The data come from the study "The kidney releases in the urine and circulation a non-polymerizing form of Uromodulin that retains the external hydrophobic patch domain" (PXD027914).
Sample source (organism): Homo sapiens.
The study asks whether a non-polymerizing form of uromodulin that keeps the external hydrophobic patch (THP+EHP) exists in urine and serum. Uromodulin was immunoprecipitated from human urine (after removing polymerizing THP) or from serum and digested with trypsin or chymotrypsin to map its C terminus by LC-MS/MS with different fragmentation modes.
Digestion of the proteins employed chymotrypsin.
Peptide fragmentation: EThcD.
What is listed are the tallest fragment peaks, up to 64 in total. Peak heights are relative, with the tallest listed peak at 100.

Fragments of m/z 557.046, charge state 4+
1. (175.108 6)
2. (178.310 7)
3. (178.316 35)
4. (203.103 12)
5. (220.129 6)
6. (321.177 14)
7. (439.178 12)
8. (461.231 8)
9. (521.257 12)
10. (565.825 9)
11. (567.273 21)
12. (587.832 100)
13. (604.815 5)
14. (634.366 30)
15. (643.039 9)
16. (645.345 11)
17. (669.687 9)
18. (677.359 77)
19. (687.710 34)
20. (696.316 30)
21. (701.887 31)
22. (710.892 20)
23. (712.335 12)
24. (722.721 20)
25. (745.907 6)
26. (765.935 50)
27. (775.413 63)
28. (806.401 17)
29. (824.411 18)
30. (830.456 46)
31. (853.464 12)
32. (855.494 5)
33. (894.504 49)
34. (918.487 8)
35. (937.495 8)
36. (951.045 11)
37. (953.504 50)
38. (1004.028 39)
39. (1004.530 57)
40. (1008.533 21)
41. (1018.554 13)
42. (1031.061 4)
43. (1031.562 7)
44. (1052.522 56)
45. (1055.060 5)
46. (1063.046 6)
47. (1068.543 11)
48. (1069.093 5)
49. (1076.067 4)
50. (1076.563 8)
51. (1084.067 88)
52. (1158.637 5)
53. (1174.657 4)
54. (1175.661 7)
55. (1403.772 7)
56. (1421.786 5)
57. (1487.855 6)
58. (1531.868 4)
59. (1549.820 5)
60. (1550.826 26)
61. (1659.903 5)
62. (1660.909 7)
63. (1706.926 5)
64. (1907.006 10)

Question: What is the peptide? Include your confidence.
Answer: TTTAEREIVRDIKEKLC(cam)Y (very strong)

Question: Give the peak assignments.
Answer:
y_5 712.335
y_8 1068.543
z_3 439.178
z_4 567.273
z_5 696.316
z_6 824.411
z_7 937.495
z_8 1052.522
z_9^2 604.815
z_11^2 710.892
z_12 1549.820
z_12^2 775.413
z_13^2 853.464
z_16^2 1004.028
z_16^3 669.687
b_2 203.103
c_2 220.129
c_3 321.177
c_5 521.257
c_6 677.359
c_7 806.401
c_9 1018.554
c_10 1174.657
c_10^2 587.832
c_11^2 645.345
c_12^2 701.887
c_13^2 765.935
c_14 1659.903
c_14^2 830.456
c_15^2 894.504
c_16^2 951.045
c_16^3 634.366
c_17^2 1031.061
c_17^3 687.710
z_11+H 1421.786
z_12+H 1550.826
z_13+H 1706.926
z_15+H 1907.006
a_2 175.108
z_16^2 13C 1004.530
c_17^2 13C 1031.562
c_14 13C 1660.909

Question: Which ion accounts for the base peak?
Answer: The peak at m/z 587.832 comes from c_10^2, that is, the first 10 residues (TTTAEREIVR), charge 2+.

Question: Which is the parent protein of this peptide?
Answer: Actin, cytoplasmic 2 (ACTG1, P63261), residues 201 to 218; the same sequence is also encoded elsewhere (other genes: 1).